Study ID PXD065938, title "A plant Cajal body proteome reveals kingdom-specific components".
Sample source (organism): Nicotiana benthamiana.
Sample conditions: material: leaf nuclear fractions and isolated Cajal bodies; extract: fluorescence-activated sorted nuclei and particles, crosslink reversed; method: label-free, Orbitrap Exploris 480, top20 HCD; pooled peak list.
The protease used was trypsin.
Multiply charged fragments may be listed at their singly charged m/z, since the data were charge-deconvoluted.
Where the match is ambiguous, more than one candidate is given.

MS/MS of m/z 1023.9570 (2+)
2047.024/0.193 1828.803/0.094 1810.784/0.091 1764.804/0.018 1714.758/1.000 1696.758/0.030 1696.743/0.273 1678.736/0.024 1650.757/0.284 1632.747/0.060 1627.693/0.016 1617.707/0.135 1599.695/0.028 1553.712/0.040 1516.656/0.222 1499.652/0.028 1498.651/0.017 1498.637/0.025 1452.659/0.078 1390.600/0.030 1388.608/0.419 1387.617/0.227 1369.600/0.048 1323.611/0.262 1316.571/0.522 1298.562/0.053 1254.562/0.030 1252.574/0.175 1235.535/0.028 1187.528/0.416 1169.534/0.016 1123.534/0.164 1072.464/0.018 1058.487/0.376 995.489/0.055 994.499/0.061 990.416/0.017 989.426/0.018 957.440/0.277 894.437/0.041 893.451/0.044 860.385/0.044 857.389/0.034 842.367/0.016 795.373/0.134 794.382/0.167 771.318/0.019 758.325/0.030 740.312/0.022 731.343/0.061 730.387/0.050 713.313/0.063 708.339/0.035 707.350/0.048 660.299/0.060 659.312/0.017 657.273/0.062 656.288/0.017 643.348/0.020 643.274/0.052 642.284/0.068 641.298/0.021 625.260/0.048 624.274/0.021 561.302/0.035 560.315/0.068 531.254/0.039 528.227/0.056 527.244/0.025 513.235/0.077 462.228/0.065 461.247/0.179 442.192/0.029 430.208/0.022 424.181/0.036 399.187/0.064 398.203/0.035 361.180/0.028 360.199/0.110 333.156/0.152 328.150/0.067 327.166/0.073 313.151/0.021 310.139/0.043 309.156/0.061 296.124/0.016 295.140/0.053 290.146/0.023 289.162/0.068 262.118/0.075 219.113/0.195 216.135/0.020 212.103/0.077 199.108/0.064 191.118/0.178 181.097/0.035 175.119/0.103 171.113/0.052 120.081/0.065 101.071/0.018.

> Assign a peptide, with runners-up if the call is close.
1. AFNPTQ[Deamidated]AEETYSM[Oxidation]VTANR (confidence 0.99)

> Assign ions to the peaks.
120.08 (imm. F) | 171.11 (internal PT-CO) | 175.12 (y1) | 181.10 (internal PT-H2O) | 191.12 (a2) | 199.11 (internal PT) | 212.10 (internal NP) | 219.11 (b2) | 262.12 (internal FN) | 289.16 (y2) | 295.14 (internal NPT-H2O) | 310.14 (internal PTQ[Deamidated]-H2O) | 313.15 (internal NPT) | 328.15 (internal PTQ[Deamidated]) | 333.16 (b3) | 360.20 (y3) | 399.19 (internal PTQ[Deamidated]A) | 430.21 (b4) | 442.19 (internal NPTQ[Deamidated]) | 461.25 (y4) | 528.23 (internal PTQ[Deamidated]AE) | 531.25 (b5) | 560.32 (y5) | 642.28 (b6-H2O) | 643.27 (b6-NH3) | 643.35 (y6-CH4SO) | 657.27 (internal PTQ[Deamidated]AEE) | 660.30 (b6) | 707.35 (y6) | 730.39 (y7-CH4SO) | 731.34 (b7) | 794.38 (y7) | 842.37 (b8-H2O) | 860.39 (b8) | 893.45 (y8-CH4SO) | 957.44 (y8) | 989.43 (b9) | 994.50 (y9-CH4SO) | 1058.49 (y9) | 1072.46 (b10-H2O) | 1123.53 (y10-CH4SO) | 1169.53 (y10-H2O) | 1187.53 (y10) | 1252.57 (y11-CH4SO) | 1298.56 (y11-H2O) | 1316.57 (y11) | 1323.61 (y12-CH4SO) | 1369.60 (y12-H2O) | 1387.62 (y12) | 1452.66 (y13-CH4SO) | 1498.65 (y13-H2O) | 1499.65 (y13-H2O iso1) | 1516.66 (y13) | 1553.71 (y14-CH4SO) | 1599.70 (y14-H2O) | 1617.71 (y14) | 1650.76 (y15-CH4SO) | 1696.74 (y15-H2O) | 1714.76 (y15) | 1764.80 (y16-CH4SO) | 1810.78 (y16-H2O) | 1828.80 (y16)